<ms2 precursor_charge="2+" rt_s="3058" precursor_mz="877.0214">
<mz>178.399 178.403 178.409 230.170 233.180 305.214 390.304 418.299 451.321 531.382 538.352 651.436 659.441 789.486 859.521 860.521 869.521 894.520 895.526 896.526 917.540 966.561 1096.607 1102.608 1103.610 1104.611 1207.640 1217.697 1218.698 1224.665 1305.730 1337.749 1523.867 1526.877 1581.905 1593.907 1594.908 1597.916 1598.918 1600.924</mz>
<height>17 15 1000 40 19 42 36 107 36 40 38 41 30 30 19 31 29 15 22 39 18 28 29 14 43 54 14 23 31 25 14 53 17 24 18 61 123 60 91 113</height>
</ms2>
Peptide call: [TMTpro]-ILQEAGADISK[TMTpro]
Match confidence: almost certain, 99%
Could also be: n/a
Modifications: a TMTpro tag on the N-terminus and a TMTpro tag on K11
Mass error: +0.2 ppm
Explained intensity: 17%
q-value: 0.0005
From protein: N-acetyltaurine hydrolase (PTER, Q96BW5)
Position in protein: 215-225
Protein's organism: Homo sapiens
Stretches of unproven order: E4-A5, G6-D8
Annotation:
305.21  tag ion
390.30  a1
418.30  b1
451.32  y1
531.38  b2
538.35  y2
651.44  y3
659.44  b3
859.52  b5
894.52  y6
1102.61  b8

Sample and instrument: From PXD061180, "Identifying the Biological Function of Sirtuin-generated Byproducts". Taxon: Homo sapiens. Sample conditions: strain: HCT116; material: cell lysate; extract: soluble fraction after 48-58 °C heat gradient; multiplexed treatments: water control, O-acetyl-ADP-ribose, ADP-ribose, nicotinamide, NAD, AMP (1 mM each). Cleaved with trypsin. Acquired on Orbitrap Fusion Lumos with HCD.